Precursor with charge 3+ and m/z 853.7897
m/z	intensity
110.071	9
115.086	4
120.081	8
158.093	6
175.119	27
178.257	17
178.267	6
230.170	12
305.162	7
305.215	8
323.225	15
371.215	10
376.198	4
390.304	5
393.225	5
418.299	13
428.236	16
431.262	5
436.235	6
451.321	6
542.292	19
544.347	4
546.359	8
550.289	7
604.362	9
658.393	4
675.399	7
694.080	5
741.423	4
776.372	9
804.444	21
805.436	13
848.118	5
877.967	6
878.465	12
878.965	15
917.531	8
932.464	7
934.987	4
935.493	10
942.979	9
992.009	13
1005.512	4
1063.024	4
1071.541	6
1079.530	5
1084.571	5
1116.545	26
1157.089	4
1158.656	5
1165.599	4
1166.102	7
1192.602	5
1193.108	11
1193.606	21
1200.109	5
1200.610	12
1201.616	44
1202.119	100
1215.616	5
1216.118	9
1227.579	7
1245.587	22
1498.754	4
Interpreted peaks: y1 = 175.119; y10 = 1116.545; y11 = 1245.587; b4 = 804.444; y15++ 13C = 878.965; y7 = 805.436; b14++ = 992.009; b1 = 418.299; y15++ = 878.465; y16++ = 942.979; immonium F = 120.081; b2 = 546.359; tag ion = 305.215; b5 = 917.531; y2-NH3 = 305.162; b3 = 675.399; y11-H2O = 1227.579; y18++ = 1071.541; y1-NH3 = 158.093; b12++ = 877.967; precursor-NH3+++ = 848.118; a1 = 390.304; y3 = 393.225; b13++ = 934.987; y3-NH3 = 376.198; y18-NH3++ = 1063.024; y9 = 1005.512
Plausible peptides: {"(tmtpro)-LQEEIQLREE(-h2o)AENNLAAFR": "medium, 65%", "(tmtpro)-LQEEIQLREEAE(-h2o)NNLAAFR": "very low, 15%", "(tmtpro)-LQEEIQLRE(-h2o)EAENNLAAFR": "very low, 10%"}
Too few site-determining ions to place the modification firmly.
From protein: Desmin (Des, P31001)

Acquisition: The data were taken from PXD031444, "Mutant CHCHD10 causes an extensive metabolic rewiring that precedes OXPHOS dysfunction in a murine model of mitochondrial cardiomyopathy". The sample was prepared from Mus musculus. Sample conditions: material: heart. Digestion enzyme: trypsin. Instrument: Orbitrap Fusion Lumos; fragmentation: HCD.